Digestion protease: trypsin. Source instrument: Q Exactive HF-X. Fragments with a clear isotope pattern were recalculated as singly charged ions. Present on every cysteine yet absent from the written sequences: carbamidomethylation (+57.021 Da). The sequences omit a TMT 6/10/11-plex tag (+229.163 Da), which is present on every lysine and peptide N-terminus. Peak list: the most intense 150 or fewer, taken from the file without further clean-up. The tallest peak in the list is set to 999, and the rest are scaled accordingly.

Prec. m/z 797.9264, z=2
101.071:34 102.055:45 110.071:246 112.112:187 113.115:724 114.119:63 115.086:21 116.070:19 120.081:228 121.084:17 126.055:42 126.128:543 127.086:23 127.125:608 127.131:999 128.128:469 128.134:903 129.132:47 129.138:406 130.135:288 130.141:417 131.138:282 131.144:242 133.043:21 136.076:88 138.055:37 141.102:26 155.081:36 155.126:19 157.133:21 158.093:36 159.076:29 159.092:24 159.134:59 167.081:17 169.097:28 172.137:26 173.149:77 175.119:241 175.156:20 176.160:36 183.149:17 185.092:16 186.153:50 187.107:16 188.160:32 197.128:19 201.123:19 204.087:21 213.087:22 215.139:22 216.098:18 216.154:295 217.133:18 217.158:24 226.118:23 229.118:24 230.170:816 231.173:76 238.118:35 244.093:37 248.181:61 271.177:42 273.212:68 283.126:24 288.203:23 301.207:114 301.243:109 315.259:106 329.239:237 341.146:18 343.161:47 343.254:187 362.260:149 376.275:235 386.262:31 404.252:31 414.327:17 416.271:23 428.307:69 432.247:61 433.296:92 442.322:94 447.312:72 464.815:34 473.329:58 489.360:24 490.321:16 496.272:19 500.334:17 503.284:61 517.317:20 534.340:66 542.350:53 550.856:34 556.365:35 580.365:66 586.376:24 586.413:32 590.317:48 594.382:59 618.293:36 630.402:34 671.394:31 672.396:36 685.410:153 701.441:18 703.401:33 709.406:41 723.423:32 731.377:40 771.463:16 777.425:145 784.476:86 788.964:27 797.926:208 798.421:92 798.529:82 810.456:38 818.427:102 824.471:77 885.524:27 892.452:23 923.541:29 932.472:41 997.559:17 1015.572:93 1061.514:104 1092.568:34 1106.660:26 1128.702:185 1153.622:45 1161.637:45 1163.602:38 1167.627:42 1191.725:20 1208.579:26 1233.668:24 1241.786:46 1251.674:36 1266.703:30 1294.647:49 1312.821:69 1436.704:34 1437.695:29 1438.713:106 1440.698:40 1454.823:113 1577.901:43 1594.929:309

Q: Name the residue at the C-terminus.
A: Arginine, i.e. R.

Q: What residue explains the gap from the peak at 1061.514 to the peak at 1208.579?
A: The match is phenylalanine (F): gap 147.065, residue mass 147.068.

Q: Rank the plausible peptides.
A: AMASLDNEFVLR
Match confidence: firm
Other possibilities: none

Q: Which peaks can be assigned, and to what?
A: immonium E (102.06), immonium F (120.08), immonium F iso1 (121.08), reporter ion (126.13), reporter ion (127.13), reporter ion (127.13), reporter ion (128.13), reporter ion (128.13), reporter ion (129.13), reporter ion (129.14), reporter ion (130.14), reporter ion (130.14), reporter ion (131.14), reporter ion (131.14), y1-NH3 (158.09), y1 (175.12), cleaved tag (230.17), cleaved tag iso1 (231.17), y2-NH3 (271.18), a1 (273.21), y2 (288.20), b1 (301.21), a2 (404.25), b2 (432.25), b3 (503.28), y4-NH3 (517.32), y4 (534.34), b4 (590.32), b5 (703.40), y6 (777.43), prec²⁺ (797.93), prec²⁺ iso1 (798.42), b6 (818.43), y7 (892.45), b7 (932.47), b8 (1061.51), y9 (1092.57), y10 (1163.60), b9 (1208.58), y11 (1294.65)

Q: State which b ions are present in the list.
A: b1, b2, b3, b4, b5, b6, b7, b8 and b9.

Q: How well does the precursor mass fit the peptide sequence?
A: Error in ppm: -0.3 (calculated m/z 797.9267).

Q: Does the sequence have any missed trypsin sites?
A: There are none.